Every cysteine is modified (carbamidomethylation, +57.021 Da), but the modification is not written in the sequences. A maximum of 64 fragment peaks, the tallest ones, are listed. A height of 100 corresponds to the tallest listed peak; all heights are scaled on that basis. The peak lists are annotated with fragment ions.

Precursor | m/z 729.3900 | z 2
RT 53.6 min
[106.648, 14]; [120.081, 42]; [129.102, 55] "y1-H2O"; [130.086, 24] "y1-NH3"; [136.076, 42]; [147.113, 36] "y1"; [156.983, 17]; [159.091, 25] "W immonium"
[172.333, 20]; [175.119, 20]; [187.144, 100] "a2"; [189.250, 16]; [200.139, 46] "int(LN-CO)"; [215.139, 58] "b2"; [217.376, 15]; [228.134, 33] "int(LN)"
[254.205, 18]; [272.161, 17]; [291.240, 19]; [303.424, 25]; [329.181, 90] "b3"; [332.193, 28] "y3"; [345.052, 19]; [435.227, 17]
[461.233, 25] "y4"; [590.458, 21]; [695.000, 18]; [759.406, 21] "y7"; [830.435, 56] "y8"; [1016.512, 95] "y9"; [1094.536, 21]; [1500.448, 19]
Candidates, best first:
1. TLNIWAANLEANK: secure
Elemental formula: C65H104N18O20; Error: -1.4 ppm; Backbone bonds with an ion: 8 of 12; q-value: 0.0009; Source protein: S-adenosylmethionine-dependent methyltransferase UmaA (umaA, Q6MX39); Protein positions: 234-246; Order not fixed by the main ion series: T1-L2, A7-L9, A11-N12

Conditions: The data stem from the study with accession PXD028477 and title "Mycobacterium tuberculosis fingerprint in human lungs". The study's record names Homo sapiens and Mycobacterium tuberculosis H37Rv. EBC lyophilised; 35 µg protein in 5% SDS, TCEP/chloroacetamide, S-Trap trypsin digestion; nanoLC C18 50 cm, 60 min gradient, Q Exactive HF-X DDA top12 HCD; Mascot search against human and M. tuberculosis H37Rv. Conditions of this sample: material: exhaled breath condensate; extract: total protein, trypsin digest. The protein sample was treated with trypsin for digestion. Instrument used: Q Exactive HF-X.